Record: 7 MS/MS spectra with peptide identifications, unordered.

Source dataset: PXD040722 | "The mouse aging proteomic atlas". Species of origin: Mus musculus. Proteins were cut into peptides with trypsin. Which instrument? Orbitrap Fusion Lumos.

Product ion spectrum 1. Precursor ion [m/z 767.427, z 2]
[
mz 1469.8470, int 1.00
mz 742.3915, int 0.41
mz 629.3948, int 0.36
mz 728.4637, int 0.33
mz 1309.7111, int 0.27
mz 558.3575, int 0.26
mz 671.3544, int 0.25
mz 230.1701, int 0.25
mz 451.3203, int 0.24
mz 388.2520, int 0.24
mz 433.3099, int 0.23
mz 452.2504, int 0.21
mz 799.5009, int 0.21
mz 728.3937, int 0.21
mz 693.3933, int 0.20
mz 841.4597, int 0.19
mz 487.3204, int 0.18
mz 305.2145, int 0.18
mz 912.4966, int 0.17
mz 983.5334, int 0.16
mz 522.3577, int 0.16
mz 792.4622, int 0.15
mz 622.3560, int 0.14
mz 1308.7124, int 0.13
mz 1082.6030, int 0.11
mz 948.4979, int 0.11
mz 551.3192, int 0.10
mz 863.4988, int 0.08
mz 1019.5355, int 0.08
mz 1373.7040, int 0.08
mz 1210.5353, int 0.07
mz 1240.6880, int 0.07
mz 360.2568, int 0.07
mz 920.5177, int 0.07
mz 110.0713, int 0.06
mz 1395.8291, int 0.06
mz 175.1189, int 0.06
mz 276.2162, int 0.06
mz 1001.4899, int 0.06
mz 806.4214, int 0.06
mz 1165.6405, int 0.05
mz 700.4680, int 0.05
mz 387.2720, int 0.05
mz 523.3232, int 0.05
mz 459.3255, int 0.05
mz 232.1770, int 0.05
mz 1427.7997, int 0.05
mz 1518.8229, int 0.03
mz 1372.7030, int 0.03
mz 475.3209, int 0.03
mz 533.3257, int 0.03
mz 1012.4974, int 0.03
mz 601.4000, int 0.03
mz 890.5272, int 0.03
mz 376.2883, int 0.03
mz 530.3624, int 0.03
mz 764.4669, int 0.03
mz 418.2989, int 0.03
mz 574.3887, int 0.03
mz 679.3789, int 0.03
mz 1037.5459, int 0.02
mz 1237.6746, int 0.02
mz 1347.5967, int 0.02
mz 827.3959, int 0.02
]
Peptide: [+304.2071]-M[+15.9949]VAAVAC[+45.9877]AK[+304.2071]
Match confidence: probable, 90%
Alternative assignments: n/a
Protein match: Methylcrotonoyl-CoA carboxylase beta chain, mitochondrial (Mccc2, Q3ULD5) | Species: Mus musculus
Annotated peaks:
742.3915 y4
629.3948 b4-CH4SO
728.4637 b5-CH4SO
558.3575 b3-CH4SO
671.3544 y3
451.3203 y1
433.3099 y1-H2O
452.2504 b1
799.5009 b6-CH4SO
693.3933 b4
841.4597 y5
487.3204 b2-CH4SO
305.2145 tag ion
912.4966 y6
983.5334 y7
522.3577 y2
792.4622 b5
622.3560 b3
1082.6030 y8
948.4979 b7-CH4SO
551.3192 b2
863.4988 b6
1019.5355 b8-CH4SO
523.3232 a2
1012.4974 b7
764.4669 a5

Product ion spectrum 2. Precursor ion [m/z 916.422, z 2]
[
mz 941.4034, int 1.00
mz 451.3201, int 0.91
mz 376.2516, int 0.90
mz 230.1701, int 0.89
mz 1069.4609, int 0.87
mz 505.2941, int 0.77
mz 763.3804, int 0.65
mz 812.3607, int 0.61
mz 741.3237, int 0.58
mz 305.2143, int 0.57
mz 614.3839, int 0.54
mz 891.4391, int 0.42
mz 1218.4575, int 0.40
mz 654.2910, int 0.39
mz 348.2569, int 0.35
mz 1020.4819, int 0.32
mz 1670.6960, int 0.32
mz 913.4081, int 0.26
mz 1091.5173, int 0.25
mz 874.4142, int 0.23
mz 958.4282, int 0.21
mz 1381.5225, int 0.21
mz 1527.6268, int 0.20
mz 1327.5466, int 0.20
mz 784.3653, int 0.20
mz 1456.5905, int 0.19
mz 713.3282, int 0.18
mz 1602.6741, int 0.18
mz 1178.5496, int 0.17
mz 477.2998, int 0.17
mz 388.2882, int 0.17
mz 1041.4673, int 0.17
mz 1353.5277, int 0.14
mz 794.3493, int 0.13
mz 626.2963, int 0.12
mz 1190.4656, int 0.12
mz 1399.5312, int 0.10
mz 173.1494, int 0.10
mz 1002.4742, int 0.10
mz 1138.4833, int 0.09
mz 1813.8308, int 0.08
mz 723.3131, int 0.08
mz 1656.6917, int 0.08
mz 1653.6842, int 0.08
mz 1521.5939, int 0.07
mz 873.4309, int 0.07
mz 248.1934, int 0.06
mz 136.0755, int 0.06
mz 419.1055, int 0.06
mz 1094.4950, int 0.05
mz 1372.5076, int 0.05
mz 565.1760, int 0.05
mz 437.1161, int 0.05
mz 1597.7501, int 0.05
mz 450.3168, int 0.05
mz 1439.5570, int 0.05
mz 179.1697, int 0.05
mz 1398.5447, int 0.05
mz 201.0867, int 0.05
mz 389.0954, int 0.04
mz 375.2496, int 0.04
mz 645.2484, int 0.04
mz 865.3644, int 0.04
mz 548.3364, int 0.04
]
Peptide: [+304.2071]-AEC[+45.9877]SAEQC[+45.9877]YK[+304.2071]
Match confidence: probable, 90%
Alternative assignments: n/a
Protein match: NADP-dependent malic enzyme (Me1, P06801) | Species: Mus musculus
Annotated peaks:
941.4034 b6
451.3201 y1
376.2516 b1
1069.4609 b7
505.2941 b2
763.3804 y3
812.3607 b5
741.3237 b4
305.2143 tag ion
614.3839 y2
891.4391 y4
1218.4575 b8
654.2910 b3
348.2569 a1
1020.4819 y5
913.4081 a6
1091.5173 y6
874.4142 y4-NH3
1381.5225 b9
1327.5466 y8
784.3653 a5
1456.5905 y9
713.3282 a4
1178.5496 y7
477.2998 a2
1041.4673 a7
1353.5277 a9
794.3493 b5-H2O
626.2963 a3
1190.4656 a8
1002.4742 y5-H2O
723.3131 b4-H2O
873.4309 y4-H2O
136.0755 Imm-Y
437.1161 internal EC[+45.9877]SA
1439.5570 y9-NH3
201.0867 internal AE

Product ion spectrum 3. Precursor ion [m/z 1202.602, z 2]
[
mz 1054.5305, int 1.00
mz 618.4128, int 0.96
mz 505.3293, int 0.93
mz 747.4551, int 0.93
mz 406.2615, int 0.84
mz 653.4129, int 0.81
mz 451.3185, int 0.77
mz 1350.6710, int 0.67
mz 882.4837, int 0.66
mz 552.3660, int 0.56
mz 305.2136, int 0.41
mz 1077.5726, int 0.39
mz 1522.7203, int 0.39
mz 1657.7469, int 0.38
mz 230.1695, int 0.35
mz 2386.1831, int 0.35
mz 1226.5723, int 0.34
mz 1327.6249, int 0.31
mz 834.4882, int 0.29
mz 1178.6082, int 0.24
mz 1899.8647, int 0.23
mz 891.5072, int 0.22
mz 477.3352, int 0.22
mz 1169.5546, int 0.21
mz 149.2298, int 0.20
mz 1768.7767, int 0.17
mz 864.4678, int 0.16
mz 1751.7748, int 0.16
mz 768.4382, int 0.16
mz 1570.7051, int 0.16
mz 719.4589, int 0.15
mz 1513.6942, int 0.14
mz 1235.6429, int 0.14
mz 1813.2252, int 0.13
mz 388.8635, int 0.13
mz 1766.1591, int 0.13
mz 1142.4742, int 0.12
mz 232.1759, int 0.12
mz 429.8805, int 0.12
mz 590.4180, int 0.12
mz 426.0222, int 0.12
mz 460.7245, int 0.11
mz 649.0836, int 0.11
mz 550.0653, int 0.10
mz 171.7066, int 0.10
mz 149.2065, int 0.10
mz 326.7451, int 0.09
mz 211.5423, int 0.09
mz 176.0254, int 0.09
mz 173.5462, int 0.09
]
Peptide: (+304.21)-TVLESGGETGDGDNDTTK(+304.21)
Match confidence: confident, 99%
Alternative assignments: n/a
PTMs: a TMTpro tag on the N-terminus and a TMTpro tag on K18 | Matched intensity: 83% | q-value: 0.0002 | Protein match: H/ACA ribonucleoprotein complex subunit DKC1 (Dkc1, Q9ESX5) | Species: Mus musculus
Annotated peaks:
1054.5305 y7
618.4128 b3
505.3293 b2
747.4551 b4
406.2615 b1
653.4129 y3
451.3185 y1
1350.6710 b11
882.4837 y5
552.3660 y2
305.2136 tag ion
1077.5726 b8
1522.7203 b13
1657.7469 y14
1226.5723 y9
1327.6249 y10
834.4882 b5
1178.6082 b9
1899.8647 y16
891.5072 b6
477.3352 a2
1169.5546 y8
1768.7767 y15-H2O
864.4678 y5-H2O
1751.7748 b15
768.4382 y4
1570.7051 y13
719.4589 a4
1513.6942 y12
1235.6429 b10
590.4180 a3

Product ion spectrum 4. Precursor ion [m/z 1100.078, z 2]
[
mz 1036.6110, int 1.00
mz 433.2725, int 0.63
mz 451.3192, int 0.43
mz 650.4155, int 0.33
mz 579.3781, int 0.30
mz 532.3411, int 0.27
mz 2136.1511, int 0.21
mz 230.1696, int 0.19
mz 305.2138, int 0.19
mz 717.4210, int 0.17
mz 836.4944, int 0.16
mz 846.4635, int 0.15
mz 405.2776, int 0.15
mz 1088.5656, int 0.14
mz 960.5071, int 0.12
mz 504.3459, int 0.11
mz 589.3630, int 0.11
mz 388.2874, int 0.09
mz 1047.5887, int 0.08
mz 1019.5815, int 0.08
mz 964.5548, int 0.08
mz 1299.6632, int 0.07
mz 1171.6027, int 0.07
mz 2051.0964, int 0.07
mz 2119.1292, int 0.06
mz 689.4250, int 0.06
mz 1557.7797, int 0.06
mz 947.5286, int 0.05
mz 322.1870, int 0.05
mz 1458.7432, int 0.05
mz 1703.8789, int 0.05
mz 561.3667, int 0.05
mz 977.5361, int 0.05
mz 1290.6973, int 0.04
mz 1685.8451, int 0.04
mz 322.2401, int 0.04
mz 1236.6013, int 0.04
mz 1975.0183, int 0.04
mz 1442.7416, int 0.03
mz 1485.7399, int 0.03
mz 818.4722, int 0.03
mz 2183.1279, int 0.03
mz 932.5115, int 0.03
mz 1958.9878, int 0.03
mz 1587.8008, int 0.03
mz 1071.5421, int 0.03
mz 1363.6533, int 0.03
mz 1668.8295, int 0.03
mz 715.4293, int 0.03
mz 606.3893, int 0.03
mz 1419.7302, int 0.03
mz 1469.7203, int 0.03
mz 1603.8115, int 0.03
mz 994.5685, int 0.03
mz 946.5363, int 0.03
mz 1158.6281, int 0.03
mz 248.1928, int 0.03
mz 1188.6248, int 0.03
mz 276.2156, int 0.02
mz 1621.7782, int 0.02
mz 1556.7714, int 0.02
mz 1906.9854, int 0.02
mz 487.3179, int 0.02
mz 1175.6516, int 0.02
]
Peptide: (+304.21)-QVGQENQM(+15.99)QWAQK(+304.21)
Match confidence: confident, 99%
Alternative assignments: n/a
PTMs: a TMTpro tag on the N-terminus, oxidation on M8 and a TMTpro tag on K13 | Matched intensity: 60% | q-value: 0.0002 | Protein match: Maleylacetoacetate isomerase (Gstz1, Q9WVL0) | Species: Mus musculus
Annotated peaks:
433.2725 b1
451.3192 y1
650.4155 y3
579.3781 y2
532.3411 b2
305.2138 tag ion
717.4210 b4
836.4944 y4
846.4635 b5
405.2776 a1
1088.5656 b7
960.5071 b6
504.3459 a2
589.3630 b3
1047.5887 y6-CH4SO
964.5548 y5
1299.6632 b9-CH4SO
1171.6027 b8-CH4SO
689.4250 a4
947.5286 y5-NH3
561.3667 a3
1485.7399 b10-CH4SO
818.4722 a5
932.5115 a6
1071.5421 b7-NH3
1363.6533 b9
1603.8115 y11-CH4SO
1556.7714 b11-CH4SO
1175.6516 y7-CH4SO

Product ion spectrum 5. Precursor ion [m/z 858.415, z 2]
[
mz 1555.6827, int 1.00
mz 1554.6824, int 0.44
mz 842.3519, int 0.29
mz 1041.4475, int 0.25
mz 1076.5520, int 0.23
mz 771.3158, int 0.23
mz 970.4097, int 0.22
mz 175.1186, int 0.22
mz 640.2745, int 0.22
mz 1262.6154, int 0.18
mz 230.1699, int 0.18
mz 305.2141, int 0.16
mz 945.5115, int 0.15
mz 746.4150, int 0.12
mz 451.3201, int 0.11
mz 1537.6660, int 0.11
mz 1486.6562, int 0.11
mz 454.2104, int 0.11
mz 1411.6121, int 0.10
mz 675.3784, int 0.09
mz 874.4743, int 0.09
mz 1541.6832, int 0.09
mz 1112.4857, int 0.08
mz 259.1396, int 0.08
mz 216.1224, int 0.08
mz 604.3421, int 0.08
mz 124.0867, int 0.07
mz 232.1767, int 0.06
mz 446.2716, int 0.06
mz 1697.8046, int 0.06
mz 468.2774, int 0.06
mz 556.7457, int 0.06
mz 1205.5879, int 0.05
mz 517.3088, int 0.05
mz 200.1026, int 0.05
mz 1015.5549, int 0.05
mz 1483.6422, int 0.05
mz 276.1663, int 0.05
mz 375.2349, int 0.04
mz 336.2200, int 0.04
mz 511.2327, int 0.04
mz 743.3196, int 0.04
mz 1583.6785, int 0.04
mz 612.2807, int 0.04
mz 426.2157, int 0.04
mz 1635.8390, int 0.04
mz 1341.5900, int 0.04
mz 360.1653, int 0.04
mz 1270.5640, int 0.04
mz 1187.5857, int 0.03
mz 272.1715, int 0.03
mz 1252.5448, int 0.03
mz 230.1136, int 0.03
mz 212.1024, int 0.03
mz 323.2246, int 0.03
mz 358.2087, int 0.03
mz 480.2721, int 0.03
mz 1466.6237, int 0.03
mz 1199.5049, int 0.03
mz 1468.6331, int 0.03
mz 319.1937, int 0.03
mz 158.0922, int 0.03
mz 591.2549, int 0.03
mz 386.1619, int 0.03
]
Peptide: [+304.2071]-C[+45.9877]GEMAQAASAAVTR
Match confidence: probable, 90%
Alternative assignments: n/a
Protein match: Valine--tRNA ligase (Vars1, Q9Z1Q9) | Species: Mus musculus
Annotated peaks:
842.3519 b5
1041.4475 b7
1076.5520 y11
771.3158 b4
970.4097 b6
175.1186 y1
640.2745 b3
1262.6154 y13
305.2141 tag ion
945.5115 y10
746.4150 y8
454.2104 b1
675.3784 y7
874.4743 y9
1112.4857 b8
259.1396 y2-NH3
604.3421 y6
446.2716 y4
1205.5879 y12
517.3088 y5
200.1026 internal AQ
276.1663 y2
375.2349 y3
511.2327 b2
743.3196 a4
612.2807 a3
426.2157 a1
1341.5900 b11
1270.5640 b10
1187.5857 y12-H2O
1252.5448 b10-H2O
230.1136 internal AAS
212.1024 internal AAS-H2O
358.2087 y3-NH3
158.0922 y1-NH3

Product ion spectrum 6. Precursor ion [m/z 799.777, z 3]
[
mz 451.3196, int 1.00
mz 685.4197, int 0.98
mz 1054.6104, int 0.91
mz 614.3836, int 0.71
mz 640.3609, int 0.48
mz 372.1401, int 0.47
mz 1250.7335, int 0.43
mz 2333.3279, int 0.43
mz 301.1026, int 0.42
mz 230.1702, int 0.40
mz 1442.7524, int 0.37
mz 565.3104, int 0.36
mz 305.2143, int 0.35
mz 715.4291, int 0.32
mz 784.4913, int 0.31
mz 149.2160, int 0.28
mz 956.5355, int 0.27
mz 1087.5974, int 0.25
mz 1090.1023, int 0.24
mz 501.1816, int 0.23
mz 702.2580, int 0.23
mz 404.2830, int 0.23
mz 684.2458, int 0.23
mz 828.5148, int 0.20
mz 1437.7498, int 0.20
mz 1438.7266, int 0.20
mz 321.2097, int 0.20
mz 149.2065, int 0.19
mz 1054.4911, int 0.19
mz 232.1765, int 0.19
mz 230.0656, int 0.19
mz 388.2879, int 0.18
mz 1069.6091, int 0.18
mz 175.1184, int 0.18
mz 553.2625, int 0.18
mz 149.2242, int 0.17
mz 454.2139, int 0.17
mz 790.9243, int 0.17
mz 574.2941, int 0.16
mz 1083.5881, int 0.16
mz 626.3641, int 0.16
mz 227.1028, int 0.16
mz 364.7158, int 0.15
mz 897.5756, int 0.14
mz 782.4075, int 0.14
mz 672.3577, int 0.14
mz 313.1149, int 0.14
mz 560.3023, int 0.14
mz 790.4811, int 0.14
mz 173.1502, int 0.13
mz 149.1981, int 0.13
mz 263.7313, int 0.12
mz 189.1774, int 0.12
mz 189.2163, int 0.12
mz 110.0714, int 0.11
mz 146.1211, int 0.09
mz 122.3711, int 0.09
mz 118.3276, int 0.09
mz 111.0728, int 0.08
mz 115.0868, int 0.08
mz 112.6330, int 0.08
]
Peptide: [+304.2071]-C[+45.9877]NM[+15.9949]K[+304.2071]PVPELTYK[+304.2071]
Match confidence: probable, 90%
Alternative assignments: n/a
Protein match: Titin (Ttn, A2ASS6) | Species: Mus musculus
Annotated peaks:
451.3196 y1
1054.6104 y6
614.3836 y2
1250.7335 y8
305.2143 tag ion
715.4291 y3
828.5148 y4
454.2139 b1
574.2941 b4++
1083.5881 b4-CH4SO
672.3577 b6++

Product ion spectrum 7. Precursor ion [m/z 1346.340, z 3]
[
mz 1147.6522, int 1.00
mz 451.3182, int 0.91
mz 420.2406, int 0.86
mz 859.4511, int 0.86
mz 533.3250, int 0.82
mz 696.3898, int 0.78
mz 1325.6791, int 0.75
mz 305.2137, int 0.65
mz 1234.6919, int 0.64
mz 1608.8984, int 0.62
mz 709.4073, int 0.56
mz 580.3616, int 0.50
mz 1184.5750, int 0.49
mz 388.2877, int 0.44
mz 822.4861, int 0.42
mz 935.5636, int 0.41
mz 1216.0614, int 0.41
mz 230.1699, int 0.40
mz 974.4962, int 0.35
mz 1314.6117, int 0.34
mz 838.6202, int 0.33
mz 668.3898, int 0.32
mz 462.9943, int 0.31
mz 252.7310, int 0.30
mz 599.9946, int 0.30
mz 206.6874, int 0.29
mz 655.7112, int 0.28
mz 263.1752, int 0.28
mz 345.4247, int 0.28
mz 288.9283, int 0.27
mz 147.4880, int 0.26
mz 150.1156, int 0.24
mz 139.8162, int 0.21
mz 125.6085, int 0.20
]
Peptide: [+304.2071]-DIYYNNM[+15.9949]EEIC[+45.9877]GGEK[+304.2071]PYLSPDILEEK[+304.2071]
Match confidence: probable, 90%
Alternative assignments: n/a
Protein match: Atlastin-3 (Atl3, Q91YH5) | Species: Mus musculus
Annotated peaks:
1147.6522 y7
451.3182 y1
420.2406 b1
859.4511 b4
533.3250 b2
696.3898 b3
305.2137 tag ion
1234.6919 y8
709.4073 y3
580.3616 y2
822.4861 y4
935.5636 y5
668.3898 a3